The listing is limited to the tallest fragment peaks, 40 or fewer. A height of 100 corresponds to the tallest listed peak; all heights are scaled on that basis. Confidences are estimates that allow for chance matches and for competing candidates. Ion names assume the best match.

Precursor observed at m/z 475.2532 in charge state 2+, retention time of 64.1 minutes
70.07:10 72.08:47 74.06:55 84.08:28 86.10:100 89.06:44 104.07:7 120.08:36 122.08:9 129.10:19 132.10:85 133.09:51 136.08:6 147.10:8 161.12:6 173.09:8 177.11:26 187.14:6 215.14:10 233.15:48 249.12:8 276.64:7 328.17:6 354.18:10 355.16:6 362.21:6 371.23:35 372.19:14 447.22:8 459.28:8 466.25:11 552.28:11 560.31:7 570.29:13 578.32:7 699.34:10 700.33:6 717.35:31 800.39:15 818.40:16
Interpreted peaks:
132.10,y1
233.15,y2
578.32,y5
372.19,b3
570.29,b5
717.35,b6
818.40,b7
215.14,y2-H2O
362.21,y3-H2O
560.31,y5-H2O
354.18,b3-H2O
355.16,b3-NH3
552.28,b5-H2O
276.64,b5-H2O²⁺
699.34,b6-H2O
700.33,b6-NH3
800.39,b7-H2O
466.25,precursor-H2O²⁺
249.12,internal-TF
447.22,internal-PTFT
70.07,P immonium
74.06,T immonium
84.08,K-NH3 immonium
86.10,L/I immonium
120.08,F immonium
Peptide: KDQPTFTL (95%)
Modifications: none
Molecular formula: C43H68N10O14
Error: +0.2 ppm
Backbone bonds with an ion: 4 of 7
Protein: Akirin-1 (AKIRIN1, Q9H9L7)
Neutral mass: 948.492 Da

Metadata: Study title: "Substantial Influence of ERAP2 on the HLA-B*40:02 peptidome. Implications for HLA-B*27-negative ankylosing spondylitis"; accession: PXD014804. The sample was taken from Homo sapiens. Sample details: strain: HMy2.C1R transfected with HLA-B*40:02; material: B lymphoblastoid cells; extract: HLA class I-bound peptides (W6/32 immunoaffinity, acid elution). Digestion enzyme: none used. Instrument = Q Exactive; fragmentation = HCD.